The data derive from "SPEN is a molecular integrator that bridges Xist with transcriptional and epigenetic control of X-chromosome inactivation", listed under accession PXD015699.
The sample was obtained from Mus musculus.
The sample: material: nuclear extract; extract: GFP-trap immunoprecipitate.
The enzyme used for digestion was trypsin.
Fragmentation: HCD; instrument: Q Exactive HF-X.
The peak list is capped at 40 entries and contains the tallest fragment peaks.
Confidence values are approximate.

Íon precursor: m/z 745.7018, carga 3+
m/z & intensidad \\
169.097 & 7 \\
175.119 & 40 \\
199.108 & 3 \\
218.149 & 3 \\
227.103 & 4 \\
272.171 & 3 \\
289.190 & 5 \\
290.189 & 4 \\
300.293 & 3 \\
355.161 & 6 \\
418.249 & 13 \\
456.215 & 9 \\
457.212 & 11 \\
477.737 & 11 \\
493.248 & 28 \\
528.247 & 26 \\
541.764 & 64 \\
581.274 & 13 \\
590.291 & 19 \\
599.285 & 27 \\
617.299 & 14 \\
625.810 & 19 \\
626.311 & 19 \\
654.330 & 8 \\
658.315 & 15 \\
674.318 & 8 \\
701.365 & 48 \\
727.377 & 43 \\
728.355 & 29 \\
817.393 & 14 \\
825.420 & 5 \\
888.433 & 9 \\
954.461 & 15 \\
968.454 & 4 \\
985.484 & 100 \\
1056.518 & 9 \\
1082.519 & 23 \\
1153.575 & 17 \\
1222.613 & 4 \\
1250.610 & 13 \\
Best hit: TSTLRHEEQPAPAYEVHNR (0.99)
PTMs: none
Molecular formula: C95H147N31O32
Source protein: Tight junction protein 1 (Tjp1, P39447)
Location: 1151-1169
Organism: Mus musculus
Residues the ladder does not order: T1-E7, E15-N18
Ion assignments:
int. PA 169.097
y1 175.119
int. EQP 355.161
b8^2 477.737
y8^2 493.248
b9^2 541.764
b10^2 590.291
b11-NH3^2 617.299
b11^2 625.810
b11^2 isotope 626.311
y5 654.330
y6 817.393
b7 825.420
y7 888.433
b8 954.461
y8-NH3 968.454
y8 985.484
y9 1056.518
b9 1082.519
y10 1153.575
a11 1222.613
b11 1250.610